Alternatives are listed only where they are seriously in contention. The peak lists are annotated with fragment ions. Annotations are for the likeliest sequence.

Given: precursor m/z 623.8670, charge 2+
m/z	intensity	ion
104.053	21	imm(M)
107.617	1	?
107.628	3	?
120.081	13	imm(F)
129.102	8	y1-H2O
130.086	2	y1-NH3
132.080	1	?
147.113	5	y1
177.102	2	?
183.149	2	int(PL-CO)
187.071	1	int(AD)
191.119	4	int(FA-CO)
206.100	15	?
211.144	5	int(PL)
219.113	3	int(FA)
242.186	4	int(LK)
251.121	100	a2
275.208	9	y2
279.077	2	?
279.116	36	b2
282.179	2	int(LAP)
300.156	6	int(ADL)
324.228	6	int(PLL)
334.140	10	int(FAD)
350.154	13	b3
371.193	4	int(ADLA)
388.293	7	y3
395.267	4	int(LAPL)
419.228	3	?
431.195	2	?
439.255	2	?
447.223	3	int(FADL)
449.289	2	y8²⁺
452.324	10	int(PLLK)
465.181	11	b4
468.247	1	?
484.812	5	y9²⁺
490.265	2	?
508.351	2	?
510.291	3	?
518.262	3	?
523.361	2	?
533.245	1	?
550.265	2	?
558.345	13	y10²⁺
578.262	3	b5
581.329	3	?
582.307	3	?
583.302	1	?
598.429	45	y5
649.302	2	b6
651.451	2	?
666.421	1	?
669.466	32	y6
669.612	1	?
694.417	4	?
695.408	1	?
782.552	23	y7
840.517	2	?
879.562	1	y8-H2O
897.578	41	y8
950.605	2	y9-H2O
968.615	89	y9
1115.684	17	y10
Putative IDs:
* MFADLAPLLKK, probability 0.99
Mods: none; Chemical formula: C59H99N13O14S; Monoisotopic mass: 1245.7155 Da; From protein: Uroporphyrinogen III synthase HEM4 (Celly_0988, F0RE55); Protein's organism: Cellulophaga lytica; Residues whose order the peaks leave open: P7-L8

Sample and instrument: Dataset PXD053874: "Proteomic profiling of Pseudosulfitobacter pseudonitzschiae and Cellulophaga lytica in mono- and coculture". The study covers Cellulophaga lytica and Pseudosulfitobacter pseudonitzschiae. The peptides come from proteins digested with trypsin. MS2 spectra: HCD, acquired on Orbitrap Exploris 480.